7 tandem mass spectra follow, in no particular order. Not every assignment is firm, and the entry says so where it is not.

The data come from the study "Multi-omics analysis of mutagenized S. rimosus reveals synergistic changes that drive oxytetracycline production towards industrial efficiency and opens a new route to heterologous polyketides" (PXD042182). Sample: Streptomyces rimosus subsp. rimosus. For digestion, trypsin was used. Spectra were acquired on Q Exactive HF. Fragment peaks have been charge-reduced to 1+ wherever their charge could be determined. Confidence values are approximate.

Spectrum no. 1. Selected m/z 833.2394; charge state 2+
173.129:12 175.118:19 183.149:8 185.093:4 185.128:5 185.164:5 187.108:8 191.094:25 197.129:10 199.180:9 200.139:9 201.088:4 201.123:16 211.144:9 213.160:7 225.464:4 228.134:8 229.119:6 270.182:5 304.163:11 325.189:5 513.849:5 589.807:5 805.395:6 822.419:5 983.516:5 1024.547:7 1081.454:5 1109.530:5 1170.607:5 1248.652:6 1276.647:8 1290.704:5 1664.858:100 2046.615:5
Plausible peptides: no confident match

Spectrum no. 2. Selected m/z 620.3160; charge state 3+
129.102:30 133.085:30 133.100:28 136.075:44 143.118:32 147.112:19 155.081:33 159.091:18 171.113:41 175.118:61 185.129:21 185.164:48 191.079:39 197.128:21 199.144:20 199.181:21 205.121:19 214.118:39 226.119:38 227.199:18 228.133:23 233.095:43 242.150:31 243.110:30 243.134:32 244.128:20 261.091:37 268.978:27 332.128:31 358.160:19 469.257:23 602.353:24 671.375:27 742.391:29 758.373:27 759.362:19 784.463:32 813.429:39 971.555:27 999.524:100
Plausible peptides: not identified

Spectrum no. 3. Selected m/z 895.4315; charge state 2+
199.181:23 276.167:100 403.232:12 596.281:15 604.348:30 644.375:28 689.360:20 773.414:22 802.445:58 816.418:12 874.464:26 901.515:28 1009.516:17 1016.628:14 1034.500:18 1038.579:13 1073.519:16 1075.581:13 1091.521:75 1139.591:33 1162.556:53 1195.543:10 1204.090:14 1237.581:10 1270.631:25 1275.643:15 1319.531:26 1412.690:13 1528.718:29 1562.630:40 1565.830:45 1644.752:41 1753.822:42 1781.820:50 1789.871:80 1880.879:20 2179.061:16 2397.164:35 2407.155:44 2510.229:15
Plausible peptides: unknown

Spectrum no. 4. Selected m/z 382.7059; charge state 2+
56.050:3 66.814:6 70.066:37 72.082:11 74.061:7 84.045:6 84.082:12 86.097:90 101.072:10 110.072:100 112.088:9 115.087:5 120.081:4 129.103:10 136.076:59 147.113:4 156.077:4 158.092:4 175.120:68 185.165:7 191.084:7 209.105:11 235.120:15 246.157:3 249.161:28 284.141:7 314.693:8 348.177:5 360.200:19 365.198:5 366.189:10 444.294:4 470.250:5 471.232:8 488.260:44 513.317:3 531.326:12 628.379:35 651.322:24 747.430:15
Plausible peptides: none found

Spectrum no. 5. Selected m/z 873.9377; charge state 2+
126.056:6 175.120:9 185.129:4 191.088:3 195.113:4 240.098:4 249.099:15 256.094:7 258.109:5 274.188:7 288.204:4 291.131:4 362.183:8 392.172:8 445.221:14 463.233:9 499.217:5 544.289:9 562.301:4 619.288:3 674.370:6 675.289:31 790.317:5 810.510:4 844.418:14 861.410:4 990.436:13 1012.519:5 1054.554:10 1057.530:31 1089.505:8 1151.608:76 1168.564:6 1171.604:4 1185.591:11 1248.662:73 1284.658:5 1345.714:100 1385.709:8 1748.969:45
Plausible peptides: unknown

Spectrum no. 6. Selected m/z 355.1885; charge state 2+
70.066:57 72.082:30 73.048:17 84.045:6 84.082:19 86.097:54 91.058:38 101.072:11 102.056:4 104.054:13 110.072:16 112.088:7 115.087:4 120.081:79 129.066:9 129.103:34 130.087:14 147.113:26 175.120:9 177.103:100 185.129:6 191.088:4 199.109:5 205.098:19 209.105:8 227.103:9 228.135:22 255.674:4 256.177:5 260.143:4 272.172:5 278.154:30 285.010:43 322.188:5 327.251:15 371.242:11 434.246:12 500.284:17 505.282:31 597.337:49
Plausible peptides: {"GFAGVMK": 0.65, "other": 0.35}
Fragment ions: 177.103 -> a(2); 120.081 -> immonium F; 129.103 -> y(1)-H2O; 505.282 -> y(5); 72.082 -> immonium V; 278.154 -> y(2); 147.113 -> y(1); 228.135 -> int AGV; 205.098 -> b(2); 84.082 -> immonium K-NH3; 130.087 -> y(1)-NH3; 104.054 -> immonium M; 434.246 -> y(4); 101.072 -> int AG-CO; 129.066 -> int AG; 260.143 -> y(2)-H2O

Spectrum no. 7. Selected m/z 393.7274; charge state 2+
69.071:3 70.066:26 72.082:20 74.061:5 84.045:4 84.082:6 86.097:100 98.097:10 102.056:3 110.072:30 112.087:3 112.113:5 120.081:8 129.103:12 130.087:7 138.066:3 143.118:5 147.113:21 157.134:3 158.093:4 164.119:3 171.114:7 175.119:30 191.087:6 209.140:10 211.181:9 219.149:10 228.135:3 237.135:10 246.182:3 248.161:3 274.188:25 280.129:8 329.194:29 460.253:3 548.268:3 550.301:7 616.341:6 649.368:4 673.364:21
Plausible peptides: {"IGGVADVR": 0.90}
Calculated monoisotopic mass: 785.4396 Da
Fragment ions: 86.097 -> immonium L/I; 175.119 -> y(1); 274.188 -> y(2); 673.364 -> y(7); 72.082 -> immonium V; 171.114 -> b(2); 616.341 -> y(6); 143.118 -> a(2); 158.093 -> y(1)-NH3; 112.087 -> immonium R-NH3; 228.135 -> b(3); 460.253 -> y(4)